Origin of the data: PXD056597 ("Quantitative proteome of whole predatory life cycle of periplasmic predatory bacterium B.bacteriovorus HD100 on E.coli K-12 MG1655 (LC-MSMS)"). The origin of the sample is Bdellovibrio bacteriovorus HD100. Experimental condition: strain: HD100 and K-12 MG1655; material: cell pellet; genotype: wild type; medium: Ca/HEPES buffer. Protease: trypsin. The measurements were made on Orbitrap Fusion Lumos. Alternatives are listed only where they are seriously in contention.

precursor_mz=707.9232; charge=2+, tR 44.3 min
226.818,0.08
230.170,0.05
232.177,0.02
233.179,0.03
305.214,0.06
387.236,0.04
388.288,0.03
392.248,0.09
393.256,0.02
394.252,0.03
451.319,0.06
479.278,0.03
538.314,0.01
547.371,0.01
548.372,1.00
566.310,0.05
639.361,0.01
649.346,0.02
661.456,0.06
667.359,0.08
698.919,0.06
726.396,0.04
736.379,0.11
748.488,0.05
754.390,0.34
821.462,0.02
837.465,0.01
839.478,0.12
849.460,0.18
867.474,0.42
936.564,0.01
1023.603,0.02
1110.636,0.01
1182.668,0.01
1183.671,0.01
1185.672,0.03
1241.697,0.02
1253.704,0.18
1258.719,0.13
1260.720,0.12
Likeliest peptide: (tmtpro)-SSSTSIPK(tmtpro) (99%)
Mods: a TMTpro tag on the N-terminus and a TMTpro tag on K8; Elemental formula: C49[13C]14H109N11[15N]4O20; Explained intensity: 76%; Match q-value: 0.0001; Protein: Peptidase C39-like domain-containing protein (Bd1053, Q6MP16); Taxon: Bdellovibrio bacteriovorus; Order taken from the database: none
Ion assignments: tag ion 305.214 | b1 392.248 | y1 451.319 | b2 479.278 | a3 538.314 | y2 548.372 | b3 566.310 | a4 639.361 | b4-18 649.346 | y3 661.456 | b4 667.359 | parent-18^2 698.919 | a5 726.396 | b5-18 736.379 | y4 748.488 | b5 754.390 | a6 839.478 | b6-18 849.460 | b6 867.474 | y6 936.564 | y7 1023.603